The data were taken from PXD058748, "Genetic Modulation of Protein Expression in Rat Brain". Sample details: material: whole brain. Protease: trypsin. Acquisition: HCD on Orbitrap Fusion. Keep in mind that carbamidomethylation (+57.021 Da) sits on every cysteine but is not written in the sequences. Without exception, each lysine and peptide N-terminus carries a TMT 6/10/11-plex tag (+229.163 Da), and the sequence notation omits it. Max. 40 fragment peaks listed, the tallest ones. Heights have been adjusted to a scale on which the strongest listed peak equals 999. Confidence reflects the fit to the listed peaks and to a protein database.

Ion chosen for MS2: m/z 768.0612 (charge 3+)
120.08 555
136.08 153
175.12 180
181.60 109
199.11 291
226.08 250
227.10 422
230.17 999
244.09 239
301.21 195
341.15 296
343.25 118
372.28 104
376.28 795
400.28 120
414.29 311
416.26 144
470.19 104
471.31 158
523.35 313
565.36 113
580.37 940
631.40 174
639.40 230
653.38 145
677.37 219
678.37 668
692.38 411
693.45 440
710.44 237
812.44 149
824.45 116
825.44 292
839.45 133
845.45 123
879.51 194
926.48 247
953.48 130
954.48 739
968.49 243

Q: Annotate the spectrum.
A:
376.28  y1 +K
523.35  y2 +F
580.37  y3 +G
693.45  y4 +L
879.51  y6 +GE
400.28  b2 +GL
678.37  b4 +YD
825.44  b5 +F
954.48  b6 +E
372.28  a2
926.48  a6
199.11  internal-EP-CO
226.08  internal-EN-H2O
227.10  internal-EP
244.09  internal-EN
341.15  internal-PEN
470.19  internal-EPEN
120.08  imm(F)
136.08  imm(Y)
230.17  cleaved tag

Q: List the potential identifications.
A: GLYDFEPENEGELGFK - 0.99

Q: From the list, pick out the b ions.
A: b2, b4, b5 and b6.

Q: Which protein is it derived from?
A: Endophilin-A3 (Sh3gl3, O35180), residues 292 to 307.

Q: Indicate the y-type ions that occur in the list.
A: y1, y2, y3, y4 and y6.

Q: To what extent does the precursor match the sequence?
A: Calculated m/z 768.0596 implies an error of +2.0 ppm.